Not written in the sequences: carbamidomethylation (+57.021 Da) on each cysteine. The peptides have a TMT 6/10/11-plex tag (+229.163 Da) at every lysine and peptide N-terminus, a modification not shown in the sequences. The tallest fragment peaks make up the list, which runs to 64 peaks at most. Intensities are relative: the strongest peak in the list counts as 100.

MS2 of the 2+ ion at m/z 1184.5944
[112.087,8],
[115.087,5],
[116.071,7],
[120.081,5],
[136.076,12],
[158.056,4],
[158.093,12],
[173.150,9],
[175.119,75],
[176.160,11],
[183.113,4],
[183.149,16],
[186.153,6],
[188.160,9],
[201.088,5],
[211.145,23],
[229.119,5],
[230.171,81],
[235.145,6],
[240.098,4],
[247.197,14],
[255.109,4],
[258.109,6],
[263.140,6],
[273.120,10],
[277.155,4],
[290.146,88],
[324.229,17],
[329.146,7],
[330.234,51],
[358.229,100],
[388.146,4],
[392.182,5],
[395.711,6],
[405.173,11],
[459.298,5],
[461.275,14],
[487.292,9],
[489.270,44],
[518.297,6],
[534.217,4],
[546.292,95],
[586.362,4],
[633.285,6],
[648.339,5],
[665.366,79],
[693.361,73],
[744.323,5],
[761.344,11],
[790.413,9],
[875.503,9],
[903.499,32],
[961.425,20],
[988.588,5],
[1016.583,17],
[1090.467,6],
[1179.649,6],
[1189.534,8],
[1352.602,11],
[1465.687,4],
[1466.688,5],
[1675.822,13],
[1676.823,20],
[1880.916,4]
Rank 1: QMGFPLIYVEAEQVEDDR, probability 0.99
Formula: C102[13C]4H163N24[15N]O34S
Calculated monoisotopic mass: 2367.1620 Da
Precursor error: +5.2 ppm
Matched intensity: 92%
Cleavages seen: 16 of 17
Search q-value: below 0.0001
Protein: Puromycin-sensitive aminopeptidase (Npepps, Q11011)
Location: 501-518
Observed mass: 2367.174 Da
Residues whose order the peaks leave open: A11-E12
What each peak is:
112.087,immonium R-NH3
120.081,immonium F
136.076,immonium Y
158.093,y1-NH3+
175.119,y1+
183.149,internal PL-CO
201.088,internal EA
211.145,internal PL
229.119,internal VE
230.171,cleaved tag
235.145,internal YV-CO
240.098,internal EQ-H2O
258.109,internal EQ
263.140,internal YV
273.120,y2-NH3+
277.155,internal IY
290.146,y2+
324.229,internal PLI
329.146,internal AEQ
330.234,a1+
358.229,b1+
388.146,y3-NH3+
392.182,internal YVE
405.173,y3+
461.275,a2+
487.292,internal PLIY
489.270,b2+
518.297,a3+
534.217,y4+
546.292,b3+
586.362,internal PLIYV
633.285,y5+
665.366,a4+
693.361,b4+
744.323,y6-NH3+
761.344,y6+
790.413,b5+
875.503,a6+
903.499,b6+
961.425,y8+
988.588,a7+
1016.583,b7+
1090.467,y9+
1179.649,b8+
1189.534,y10+
1352.602,y11+
1465.687,y12+
1466.688,y12+ 13C
1675.822,y14+
1676.823,y14+ 13C

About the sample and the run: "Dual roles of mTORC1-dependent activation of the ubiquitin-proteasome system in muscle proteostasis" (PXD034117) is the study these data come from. Biological source: Mus musculus. Experimental condition: material: skeletal muscle. The enzyme used for digestion was trypsin. Acquisition instrument: Q Exactive HF.